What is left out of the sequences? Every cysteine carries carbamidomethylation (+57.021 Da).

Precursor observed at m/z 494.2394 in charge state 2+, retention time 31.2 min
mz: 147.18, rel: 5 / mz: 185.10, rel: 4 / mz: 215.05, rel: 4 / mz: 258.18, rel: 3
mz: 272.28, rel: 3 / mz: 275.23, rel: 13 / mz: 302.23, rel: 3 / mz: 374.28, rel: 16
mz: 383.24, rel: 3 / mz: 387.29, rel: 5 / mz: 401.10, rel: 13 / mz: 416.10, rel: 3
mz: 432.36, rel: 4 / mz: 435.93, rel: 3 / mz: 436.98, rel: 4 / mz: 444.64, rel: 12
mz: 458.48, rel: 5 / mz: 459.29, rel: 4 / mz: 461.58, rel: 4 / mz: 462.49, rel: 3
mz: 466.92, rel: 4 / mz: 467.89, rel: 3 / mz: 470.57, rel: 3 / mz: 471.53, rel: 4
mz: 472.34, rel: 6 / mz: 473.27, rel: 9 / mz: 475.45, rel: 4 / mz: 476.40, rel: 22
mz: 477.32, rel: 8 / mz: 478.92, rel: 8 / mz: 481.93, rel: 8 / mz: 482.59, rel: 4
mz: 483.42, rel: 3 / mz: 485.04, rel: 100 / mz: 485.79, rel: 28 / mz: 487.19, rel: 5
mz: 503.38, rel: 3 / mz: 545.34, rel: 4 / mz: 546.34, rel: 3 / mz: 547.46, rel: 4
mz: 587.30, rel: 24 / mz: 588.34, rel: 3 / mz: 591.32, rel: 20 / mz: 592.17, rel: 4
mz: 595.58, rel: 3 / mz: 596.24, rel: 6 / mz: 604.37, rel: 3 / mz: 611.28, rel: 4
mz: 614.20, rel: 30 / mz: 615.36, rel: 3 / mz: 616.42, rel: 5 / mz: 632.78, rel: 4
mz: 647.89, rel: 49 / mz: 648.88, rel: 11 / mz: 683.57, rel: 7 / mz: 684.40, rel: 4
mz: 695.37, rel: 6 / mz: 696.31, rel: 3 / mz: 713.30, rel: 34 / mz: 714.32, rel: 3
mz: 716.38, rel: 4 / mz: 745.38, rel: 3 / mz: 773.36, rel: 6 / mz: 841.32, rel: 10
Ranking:
1. (+42.01)-GDGENVVQK, 0.99
Chemical formula: C40H66N12O17
Explained intensity: 50%
Bond coverage: 8 of 8
Protein: NADH dehydrogenase [ubiquinone] 1 beta subcomplex subunit 10 (A0A8W8MTE9)
Location: 2-10
Taxon: Magallana gigas
Residues the ladder does not order: none
Explained peaks: 147.18 (y1) | 215.05 (b2) | 275.23 (y2) | 374.28 (y3) | 401.10 (b4) | 444.64 (y8^2+) | 473.27 (y4) | 485.04 (precursor-H2O^2+) | 487.19 (a5) | 587.30 (y5) | 588.34 (y5 13C) | 596.24 (b6-H2O) | 614.20 (b6) | 615.36 (b6 13C) | 713.30 (b7) | 714.32 (b7 13C) | 716.38 (y6) | 773.36 (y7) | 841.32 (b8)

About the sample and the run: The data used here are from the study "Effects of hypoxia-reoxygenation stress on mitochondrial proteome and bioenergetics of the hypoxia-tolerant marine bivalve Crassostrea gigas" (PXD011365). The analysed material came from Magallana gigas. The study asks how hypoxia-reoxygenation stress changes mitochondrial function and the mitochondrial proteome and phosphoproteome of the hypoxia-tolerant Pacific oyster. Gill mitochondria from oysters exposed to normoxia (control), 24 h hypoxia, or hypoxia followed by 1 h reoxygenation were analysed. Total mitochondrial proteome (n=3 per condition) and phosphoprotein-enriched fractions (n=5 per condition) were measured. Experimental condition: material: gill mitochondria; extract: phosphoprotein-enriched mitochondrial proteins. Digest: trypsin. Fragment ions were generated by CID. Fragment tolerance: 0.5 m/z.